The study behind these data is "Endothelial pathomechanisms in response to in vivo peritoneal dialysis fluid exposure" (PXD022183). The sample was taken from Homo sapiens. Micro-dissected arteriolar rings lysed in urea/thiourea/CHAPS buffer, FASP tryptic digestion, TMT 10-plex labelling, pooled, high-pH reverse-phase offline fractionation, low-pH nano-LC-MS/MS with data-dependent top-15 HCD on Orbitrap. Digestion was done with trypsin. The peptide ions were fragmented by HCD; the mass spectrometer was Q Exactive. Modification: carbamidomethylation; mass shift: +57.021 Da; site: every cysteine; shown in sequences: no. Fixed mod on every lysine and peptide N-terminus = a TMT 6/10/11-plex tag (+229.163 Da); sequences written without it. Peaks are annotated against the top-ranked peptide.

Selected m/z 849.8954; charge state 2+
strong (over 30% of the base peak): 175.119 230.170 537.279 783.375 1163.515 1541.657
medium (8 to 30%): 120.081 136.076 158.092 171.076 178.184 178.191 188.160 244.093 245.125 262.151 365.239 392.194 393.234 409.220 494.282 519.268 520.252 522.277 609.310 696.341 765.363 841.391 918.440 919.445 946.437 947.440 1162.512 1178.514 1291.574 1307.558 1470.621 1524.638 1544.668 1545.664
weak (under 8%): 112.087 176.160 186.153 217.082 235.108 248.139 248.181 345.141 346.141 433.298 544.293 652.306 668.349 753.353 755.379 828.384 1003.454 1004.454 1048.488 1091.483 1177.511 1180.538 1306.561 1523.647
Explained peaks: 230.170 cleaved tag | 537.279 y4 | 175.119 y1 | 783.375 b5 | 522.277 b2 | 393.234 b1 | 136.076 imm. Y | 365.239 a1 | 1162.512 b8 | 120.081 imm. F | 245.125 y2-NH3 | 158.092 y1-NH3 | 696.341 b4 | 494.282 a2 | 519.268 y4-H2O | 765.363 b5-H2O | 262.151 y2 | 392.194 y3-NH3 | 609.310 b3 | 409.220 y3 | 919.445 a6 M+1 | 244.093 internal DQ | 520.252 y4-NH3 | 918.440 a6 | 946.437 b6 | 1177.511 y10 | 753.353 y6 | 755.379 a5 | 217.082 internal ES | 1004.454 y8 M+1 | 668.349 a4 | 112.087 imm. R-NH3 | 345.141 internal TDQ | 1003.454 y8 | 235.108 internal FS | 652.306 y5 | 1306.561 y11
Likeliest peptide: YESSSYTDQFSR (very high)
Monoisotopic mass: 1697.7736 Da
Precursor error: +1.6 ppm
Bonds covered: 11 of 11
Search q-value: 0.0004
Organism: Homo sapiens
Precursor neutral mass: 1697.776 Da
Residues the ladder does not order: none